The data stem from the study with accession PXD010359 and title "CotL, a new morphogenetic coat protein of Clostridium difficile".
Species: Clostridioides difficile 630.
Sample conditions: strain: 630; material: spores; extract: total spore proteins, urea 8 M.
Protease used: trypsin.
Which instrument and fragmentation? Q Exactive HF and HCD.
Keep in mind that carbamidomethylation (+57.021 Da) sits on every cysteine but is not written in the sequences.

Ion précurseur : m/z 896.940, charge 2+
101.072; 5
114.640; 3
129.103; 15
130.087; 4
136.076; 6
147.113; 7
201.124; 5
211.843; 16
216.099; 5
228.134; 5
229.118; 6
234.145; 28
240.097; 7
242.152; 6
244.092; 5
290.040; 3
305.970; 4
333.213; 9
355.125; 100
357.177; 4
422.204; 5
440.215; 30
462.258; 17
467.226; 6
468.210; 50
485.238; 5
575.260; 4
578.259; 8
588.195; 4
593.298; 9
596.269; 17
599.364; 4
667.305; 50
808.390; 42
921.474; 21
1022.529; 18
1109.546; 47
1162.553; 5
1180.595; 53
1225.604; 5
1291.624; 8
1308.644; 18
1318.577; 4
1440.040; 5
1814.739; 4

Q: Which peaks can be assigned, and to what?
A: [(355.125, "b(4)-NH3"), (1180.595, "y(11)"), (667.305, "b(7)-NH3"), (468.210, "b(5)-NH3"), (1109.546, "y(10)"), (808.390, "y(7)"), (234.145, "y(2)"), (921.474, "y(8)"), (1022.529, "y(9)"), (1308.644, "y(12)"), (596.269, "b(6)-NH3"), (462.258, "y(4)"), (129.103, "y(1)-H2O"), (333.213, "y(3)"), (593.298, "y(5)"), (1291.624, "y(12)-NH3"), (240.097, "b(3)-NH3"), (147.113, "y(1)"), (467.226, "b(5)-H2O"), (242.152, "int. LQ"), (229.118, "int. DL"), (201.124, "int. IS"), (216.099, "int. SQ"), (101.072, "a(1)"), (485.238, "b(5)"), (244.092, "int. GAD"), (130.087, "y(1)-NH3"), (357.177, "int. DLQ")]

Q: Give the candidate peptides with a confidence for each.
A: QGADLQASTISQMEVSK
Confidence: 0.99
Also possible: none in contention

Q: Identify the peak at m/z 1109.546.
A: The peak at m/z 1109.546 comes from y(10), that is, the last 10 residues (STISQMEVSK), charge 1+.

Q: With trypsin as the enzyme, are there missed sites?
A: The peptide contains none.

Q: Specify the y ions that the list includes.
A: y1, y2, y3, y4, y5, y7, y8, y9, y10, y11 and y12.